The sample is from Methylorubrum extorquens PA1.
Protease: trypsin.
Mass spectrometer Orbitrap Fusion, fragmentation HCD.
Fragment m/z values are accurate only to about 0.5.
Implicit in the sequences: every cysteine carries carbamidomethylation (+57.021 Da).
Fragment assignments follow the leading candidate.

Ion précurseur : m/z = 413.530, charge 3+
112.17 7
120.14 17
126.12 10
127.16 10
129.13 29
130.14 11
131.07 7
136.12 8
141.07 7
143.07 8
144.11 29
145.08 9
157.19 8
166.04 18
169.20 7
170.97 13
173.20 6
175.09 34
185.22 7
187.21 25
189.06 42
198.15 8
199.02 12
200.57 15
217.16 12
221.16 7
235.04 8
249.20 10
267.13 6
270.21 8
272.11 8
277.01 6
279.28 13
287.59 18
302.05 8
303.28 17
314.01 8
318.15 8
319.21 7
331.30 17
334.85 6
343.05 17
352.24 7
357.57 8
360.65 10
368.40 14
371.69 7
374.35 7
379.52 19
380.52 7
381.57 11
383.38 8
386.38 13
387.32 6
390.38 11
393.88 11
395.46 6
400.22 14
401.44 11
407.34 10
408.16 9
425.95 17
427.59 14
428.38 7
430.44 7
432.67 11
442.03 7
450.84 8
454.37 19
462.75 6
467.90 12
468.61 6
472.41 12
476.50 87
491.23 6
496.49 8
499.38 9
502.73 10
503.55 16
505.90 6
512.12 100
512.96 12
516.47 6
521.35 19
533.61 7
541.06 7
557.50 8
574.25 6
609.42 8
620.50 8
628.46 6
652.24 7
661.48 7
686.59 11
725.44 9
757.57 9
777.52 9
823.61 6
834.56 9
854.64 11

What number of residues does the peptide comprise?
A total of 10 residues.

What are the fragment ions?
{"y1+": 175.09, "y2+": 331.30, "y4+": 574.25, "y5++": 352.24, "y6++": 425.95, "y7++": 476.50, "y8++": 512.12, "b2+": 217.16, "b7++": 390.38, "a2+": 189.06, "imm(F)": 120.14}

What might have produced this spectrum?
DTATFENERR
Match confidence: very strong